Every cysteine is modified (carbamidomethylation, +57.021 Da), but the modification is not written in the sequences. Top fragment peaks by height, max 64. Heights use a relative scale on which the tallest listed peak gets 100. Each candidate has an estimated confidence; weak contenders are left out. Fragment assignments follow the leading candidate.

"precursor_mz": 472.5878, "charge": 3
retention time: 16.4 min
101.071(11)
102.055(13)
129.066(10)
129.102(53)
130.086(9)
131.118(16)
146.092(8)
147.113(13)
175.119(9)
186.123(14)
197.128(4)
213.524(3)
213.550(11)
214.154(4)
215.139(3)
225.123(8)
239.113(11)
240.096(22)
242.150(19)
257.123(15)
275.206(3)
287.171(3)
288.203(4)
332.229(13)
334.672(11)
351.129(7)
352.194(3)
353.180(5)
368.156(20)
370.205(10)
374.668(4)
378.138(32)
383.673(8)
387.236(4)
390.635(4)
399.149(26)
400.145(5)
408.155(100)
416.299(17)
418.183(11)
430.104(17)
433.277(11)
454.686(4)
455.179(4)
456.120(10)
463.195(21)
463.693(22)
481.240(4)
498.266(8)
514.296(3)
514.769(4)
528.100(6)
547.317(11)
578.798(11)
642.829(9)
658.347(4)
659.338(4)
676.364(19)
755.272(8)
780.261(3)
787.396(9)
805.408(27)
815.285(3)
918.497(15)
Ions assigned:
m/z 101.07: immonium Q
m/z 102.06: immonium E
m/z 129.10: y1-18
m/z 130.09: y1-17
m/z 147.11: y1
m/z 214.15: a2
m/z 225.12: b2-17
m/z 242.15: b2
m/z 275.21: y2
m/z 287.17: internal-TGK
m/z 332.23: y3
m/z 352.19: b3-18
m/z 353.18: b3-17
m/z 370.21: b3
m/z 433.28: y4
m/z 481.24: b4-17
m/z 498.27: b4
m/z 514.77: y9-18(2+)
m/z 547.32: y5
m/z 578.80: y10-18(2+)
m/z 642.83: y11-18(2+)
m/z 658.35: y6-18
m/z 659.34: y6-17
m/z 676.36: y6
m/z 787.40: y7-18
m/z 805.41: y7
m/z 918.50: y8
Sequence: IQQQLEENTGKK
Confidence in the match: 99%
Runners-up: n/a
PTMs: none; Theoretical neutral mass: 1414.7416 Da; Precursor mass error: -0.0 ppm; Matched intensity: 39%; Organism: Dreissena polymorpha; Order not fixed by the main ion series: I1-Q2

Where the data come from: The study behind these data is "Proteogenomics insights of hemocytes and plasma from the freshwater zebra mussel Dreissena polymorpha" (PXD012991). Organism(s): Dreissena polymorpha. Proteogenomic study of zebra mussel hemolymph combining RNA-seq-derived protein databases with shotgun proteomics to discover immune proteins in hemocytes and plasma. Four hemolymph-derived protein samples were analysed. The sample was digested using trypsin. The mass spectrometer used for acquisition was Q Exactive.